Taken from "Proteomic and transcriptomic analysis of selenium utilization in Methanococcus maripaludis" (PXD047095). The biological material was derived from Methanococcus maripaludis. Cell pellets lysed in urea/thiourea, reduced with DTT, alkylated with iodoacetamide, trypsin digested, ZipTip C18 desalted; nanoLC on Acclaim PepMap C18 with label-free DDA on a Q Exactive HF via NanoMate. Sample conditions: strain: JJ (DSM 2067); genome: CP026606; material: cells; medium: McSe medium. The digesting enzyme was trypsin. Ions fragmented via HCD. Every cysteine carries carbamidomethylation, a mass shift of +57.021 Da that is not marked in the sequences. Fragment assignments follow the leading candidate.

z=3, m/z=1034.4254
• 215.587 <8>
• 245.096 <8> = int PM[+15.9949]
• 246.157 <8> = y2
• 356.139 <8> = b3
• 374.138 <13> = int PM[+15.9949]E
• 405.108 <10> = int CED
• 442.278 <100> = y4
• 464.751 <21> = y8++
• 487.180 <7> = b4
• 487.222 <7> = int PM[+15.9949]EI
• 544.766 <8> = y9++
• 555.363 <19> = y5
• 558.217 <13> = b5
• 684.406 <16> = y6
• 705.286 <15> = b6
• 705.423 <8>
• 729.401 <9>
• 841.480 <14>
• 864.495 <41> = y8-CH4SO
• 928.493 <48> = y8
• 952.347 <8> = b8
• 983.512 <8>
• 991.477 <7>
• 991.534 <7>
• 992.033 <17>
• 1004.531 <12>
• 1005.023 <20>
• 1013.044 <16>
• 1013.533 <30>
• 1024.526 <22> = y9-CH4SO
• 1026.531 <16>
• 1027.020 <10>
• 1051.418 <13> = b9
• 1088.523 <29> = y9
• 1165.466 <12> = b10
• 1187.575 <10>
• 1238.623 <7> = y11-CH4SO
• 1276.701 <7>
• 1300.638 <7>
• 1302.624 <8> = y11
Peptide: MSHMAFSCVNCGQCEDVCPM[+15.9949]EIPVAR (firm, 99%)
Mods: oxidation on M20
Calculated mass: 3100.2462 Da
Intensity explained: 68%
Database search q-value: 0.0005
From protein: F420-dependent formate dehydrogenase 1 subunit beta (fdhB1, Q6LXQ2)
Neutral mass: 3100.254 Da
Residues whose order the peaks leave open: M1-H3, S7-C8, C11-E15, D16-V17, P19-M20, P23-V24, A25-R26